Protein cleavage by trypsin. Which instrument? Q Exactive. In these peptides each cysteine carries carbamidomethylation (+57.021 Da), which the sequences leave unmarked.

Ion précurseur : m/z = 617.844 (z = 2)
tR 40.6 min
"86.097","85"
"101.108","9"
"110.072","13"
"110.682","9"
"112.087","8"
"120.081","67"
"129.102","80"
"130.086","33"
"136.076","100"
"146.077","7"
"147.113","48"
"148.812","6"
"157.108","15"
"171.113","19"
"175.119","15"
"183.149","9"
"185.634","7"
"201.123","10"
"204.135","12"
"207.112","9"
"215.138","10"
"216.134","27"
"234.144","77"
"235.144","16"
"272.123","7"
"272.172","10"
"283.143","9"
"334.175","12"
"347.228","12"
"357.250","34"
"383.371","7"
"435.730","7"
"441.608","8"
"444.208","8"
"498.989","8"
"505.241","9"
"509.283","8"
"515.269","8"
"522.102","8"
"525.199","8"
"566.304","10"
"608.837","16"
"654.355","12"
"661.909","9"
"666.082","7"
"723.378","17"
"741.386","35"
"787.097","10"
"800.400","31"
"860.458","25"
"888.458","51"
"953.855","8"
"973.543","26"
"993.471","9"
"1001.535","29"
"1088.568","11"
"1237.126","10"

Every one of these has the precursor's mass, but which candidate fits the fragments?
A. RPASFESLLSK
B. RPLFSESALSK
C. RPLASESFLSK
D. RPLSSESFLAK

C: RPLASESFLSK.

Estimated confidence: 99%
Fragment assignments:
* 147.11 = y1
* 234.14 = y2
* 347.23 = y3
* 654.36 = b6
* 741.39 = b7
* 888.46 = b8
* 1001.54 = b9
* 1088.57 = b10
* 129.10 = y1-H2O
* 130.09 = y1-NH3
* 216.13 = y2-H2O
* 723.38 = b7-H2O
* 435.73 = b8-H2O 2+
* 860.46 = a8
* 973.54 = a9
* 608.84 = precursor-H2O 2+
* 201.12 = internal-LS
* 86.10 = L/I immonium
* 101.11 = K immonium
* 112.09 = R-NH3 immonium
* 120.08 = F immonium